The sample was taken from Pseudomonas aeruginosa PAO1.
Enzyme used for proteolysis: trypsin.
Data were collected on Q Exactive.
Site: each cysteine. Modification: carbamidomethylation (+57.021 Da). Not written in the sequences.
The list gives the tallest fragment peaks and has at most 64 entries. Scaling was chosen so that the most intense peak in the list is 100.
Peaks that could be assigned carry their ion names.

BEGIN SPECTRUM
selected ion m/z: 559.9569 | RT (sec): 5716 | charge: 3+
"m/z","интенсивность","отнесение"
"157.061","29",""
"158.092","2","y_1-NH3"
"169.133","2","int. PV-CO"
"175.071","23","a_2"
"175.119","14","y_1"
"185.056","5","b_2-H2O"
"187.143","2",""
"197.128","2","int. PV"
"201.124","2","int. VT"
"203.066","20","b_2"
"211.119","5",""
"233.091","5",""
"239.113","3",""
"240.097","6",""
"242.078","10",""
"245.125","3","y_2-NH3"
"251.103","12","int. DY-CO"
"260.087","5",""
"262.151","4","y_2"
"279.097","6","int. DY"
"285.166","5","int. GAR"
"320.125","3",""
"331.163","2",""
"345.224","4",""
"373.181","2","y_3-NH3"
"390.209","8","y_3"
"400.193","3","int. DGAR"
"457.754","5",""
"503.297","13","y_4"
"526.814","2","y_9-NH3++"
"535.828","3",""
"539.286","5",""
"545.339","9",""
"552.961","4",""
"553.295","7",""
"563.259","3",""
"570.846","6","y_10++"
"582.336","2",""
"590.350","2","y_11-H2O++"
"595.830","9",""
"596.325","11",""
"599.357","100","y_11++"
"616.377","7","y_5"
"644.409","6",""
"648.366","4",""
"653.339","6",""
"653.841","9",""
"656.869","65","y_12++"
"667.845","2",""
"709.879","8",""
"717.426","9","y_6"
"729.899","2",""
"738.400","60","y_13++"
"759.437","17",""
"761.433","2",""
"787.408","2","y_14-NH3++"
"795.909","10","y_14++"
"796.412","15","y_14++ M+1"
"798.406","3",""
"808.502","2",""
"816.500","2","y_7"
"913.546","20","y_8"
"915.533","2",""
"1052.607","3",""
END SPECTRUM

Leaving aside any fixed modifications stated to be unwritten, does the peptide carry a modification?
No, there is none to report.

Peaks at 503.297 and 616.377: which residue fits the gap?
The two peaks differ by 113.080; this matches leucine or isoleucine (L/I), residue mass 113.084.

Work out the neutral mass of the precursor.
1676.849 Da [(m/z − 1.00728) × 3].

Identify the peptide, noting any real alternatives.
SDYDGARPVTLLQSR
How sure: confident

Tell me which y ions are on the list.
y1, y2, y3, y4, y5, y6, y7, y8, y10, y11, y12, y13 and y14.

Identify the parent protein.
Tol-Pal system protein TolB (tolB, P50601), residues 184 to 198.

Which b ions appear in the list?
b2.